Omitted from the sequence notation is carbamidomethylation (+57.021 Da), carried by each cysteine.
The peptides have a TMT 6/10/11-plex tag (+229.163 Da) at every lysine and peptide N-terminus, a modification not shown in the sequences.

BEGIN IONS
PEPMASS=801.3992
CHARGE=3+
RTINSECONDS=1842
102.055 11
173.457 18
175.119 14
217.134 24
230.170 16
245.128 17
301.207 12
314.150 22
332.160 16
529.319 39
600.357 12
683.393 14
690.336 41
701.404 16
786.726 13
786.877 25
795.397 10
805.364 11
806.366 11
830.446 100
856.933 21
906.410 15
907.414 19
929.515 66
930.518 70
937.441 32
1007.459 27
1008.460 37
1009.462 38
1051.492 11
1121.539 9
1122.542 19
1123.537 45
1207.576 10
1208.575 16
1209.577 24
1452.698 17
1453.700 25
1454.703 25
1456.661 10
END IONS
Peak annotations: nothing assigned
Candidate sequences: no confident match

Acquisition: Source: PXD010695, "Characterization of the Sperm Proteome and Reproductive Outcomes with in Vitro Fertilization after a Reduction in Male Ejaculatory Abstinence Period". In terms of species, the sample is from Homo sapiens. Recorded for this sample: material: sperm from semen; clinical group: normal. Proteolytic enzyme: trypsin. The instrument in this experiment was Orbitrap Fusion; ions were fragmented by HCD.